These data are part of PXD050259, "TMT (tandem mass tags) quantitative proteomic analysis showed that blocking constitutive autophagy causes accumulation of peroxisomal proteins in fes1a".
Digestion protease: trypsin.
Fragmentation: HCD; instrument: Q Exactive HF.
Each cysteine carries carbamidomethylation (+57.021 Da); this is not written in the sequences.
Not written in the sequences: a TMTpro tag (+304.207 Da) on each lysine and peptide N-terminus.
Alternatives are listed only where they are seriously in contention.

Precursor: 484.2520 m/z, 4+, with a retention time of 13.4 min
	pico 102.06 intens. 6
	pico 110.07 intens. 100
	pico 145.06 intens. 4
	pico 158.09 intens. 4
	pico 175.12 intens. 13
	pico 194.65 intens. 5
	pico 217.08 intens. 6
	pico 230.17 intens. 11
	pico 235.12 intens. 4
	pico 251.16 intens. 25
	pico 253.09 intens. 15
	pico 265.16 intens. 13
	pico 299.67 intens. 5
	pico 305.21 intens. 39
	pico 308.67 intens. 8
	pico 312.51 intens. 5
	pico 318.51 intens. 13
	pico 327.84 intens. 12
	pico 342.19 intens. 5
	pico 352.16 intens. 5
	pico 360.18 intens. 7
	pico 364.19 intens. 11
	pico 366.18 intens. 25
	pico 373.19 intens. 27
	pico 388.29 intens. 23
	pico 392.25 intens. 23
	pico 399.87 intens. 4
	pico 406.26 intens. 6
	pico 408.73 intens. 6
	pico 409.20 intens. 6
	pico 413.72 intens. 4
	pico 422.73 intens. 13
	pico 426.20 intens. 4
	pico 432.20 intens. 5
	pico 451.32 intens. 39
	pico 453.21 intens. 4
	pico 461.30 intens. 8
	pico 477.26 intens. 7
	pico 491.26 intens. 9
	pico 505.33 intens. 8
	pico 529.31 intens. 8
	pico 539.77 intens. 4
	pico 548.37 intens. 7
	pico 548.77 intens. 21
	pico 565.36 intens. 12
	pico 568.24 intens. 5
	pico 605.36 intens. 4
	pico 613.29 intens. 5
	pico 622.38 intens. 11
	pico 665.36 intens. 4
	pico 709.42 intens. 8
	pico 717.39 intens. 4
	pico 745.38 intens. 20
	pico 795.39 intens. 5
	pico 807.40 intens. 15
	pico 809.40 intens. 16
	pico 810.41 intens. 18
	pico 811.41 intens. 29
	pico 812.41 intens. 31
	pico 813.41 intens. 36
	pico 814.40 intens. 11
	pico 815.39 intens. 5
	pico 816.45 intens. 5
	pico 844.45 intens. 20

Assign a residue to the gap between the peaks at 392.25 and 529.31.
Spacing 137.06 -> histidine (H), residue mass 137.06.

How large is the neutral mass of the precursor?
1932.979 Da, obtained as 4 × (m/z − 1.00728).

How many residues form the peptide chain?
The peptide is 12 residues long.

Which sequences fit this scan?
{"SHSEVHDESGNK": "99%"}

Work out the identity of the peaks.
Imm-E 102.06
Imm-H 110.07
internal SG 145.06
internal SE 217.08
internal HD 253.09
b2^2 265.16
b3-H2O^2 299.67
whole tag 305.21
b3^2 308.67
b6^3 327.84
internal VHD 352.16
y7^3 364.19
b7^3 366.18
b4^2 373.19
b1 392.25
b8^3 409.20
b5-H2O^2 413.72
b5^2 422.73
y1 451.32
internal HSEV 453.21
b6^2 491.26
b2 529.31
b7-H2O^2 539.77
b7^2 548.77
y2 565.36
y3-NH3 605.36
b8^2 613.29
y3 622.38
y4 709.42
a4 717.39
b4 745.38
a5 816.45
b5 844.45